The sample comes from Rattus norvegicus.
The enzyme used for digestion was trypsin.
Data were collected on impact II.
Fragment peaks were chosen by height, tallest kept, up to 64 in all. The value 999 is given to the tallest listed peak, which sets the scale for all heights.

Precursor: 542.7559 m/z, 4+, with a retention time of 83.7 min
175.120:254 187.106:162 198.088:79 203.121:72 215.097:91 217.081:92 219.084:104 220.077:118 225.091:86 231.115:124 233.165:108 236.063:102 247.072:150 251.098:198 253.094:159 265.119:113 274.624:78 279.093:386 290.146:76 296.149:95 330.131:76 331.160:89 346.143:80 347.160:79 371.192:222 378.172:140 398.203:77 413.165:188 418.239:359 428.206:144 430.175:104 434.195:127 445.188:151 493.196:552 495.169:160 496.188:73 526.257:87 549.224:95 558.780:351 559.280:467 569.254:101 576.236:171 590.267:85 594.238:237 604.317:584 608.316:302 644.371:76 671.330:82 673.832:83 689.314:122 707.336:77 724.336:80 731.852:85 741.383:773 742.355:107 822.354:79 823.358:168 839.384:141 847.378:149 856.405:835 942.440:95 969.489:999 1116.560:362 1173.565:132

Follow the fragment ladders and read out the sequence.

The uncharged mass of the precursor at m/z 542.7559 (4+) is 2166.994 Da.

y series (read from the C-terminus; start 19.018, water plus a proton):
y1 175.120: +156.102 = R
y2 290.146: +115.026 = D
y3 418.239: +128.093 = K
y4 604.317: +186.078 = W
y5 741.383: +137.066 = H
y6 856.405: +115.022 = D
y7 969.489: +113.084 = L/I
y8 1116.560: +147.071 = F
From the last y ion to the whole peptide (MH+): 1051.44 = an unread stretch

Starting from a proton (1.007), the b series reads from the N-terminus:
b2 279.093: +278.086 = a gap that fits D + Y, or M + M(+15.99) (order open)
b3 378.172: +99.079 = V
b4 493.196: +115.024 = D
b5 594.238: +101.042 = T
b6 707.336: +113.098 = L/I
b7 822.354: +115.018 = D

Across the two ladders, b 822.354 to the complement of y 1116.560: 230.10 = a gap that fits E + T, or M + V (order open)

Reading, N- to C-terminus: [278.086]VDTLD[230.10]FLDHWKDR (unresolved stretches are given as masses). L is written for L/I.

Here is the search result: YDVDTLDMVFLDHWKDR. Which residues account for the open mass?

YD accounts for the 278.086 gap (calc. 278.090).
MV accounts for the 230.10 gap (calc. 230.109).
The peptide's calculated mass is 2167.004 Da.

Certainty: 99%
Annotation: 175.120 (y1), 290.146 (y2), 418.239 (y3), 604.317 (y4), 741.383 (y5), 371.192 (y5^2+), 856.405 (y6), 969.489 (y7), 1116.560 (y8), 558.780 (y8^2+), 608.316 (y9^2+), 673.832 (y10^2+), 559.280 (y13^3+), 279.093 (b2), 378.172 (b3), 493.196 (b4), 594.238 (b5), 707.336 (b6), 822.354 (b7), 839.384 (y6-17), 576.236 (b5-18), 689.314 (b6-18), 251.098 (a2), 203.121 (int. MV-28), 217.081 (int. DT), 231.115 (int. MV), 247.072 (int. DM), 253.094 (int. DH), 330.131 (int. DVD), 346.143 (int. DMV)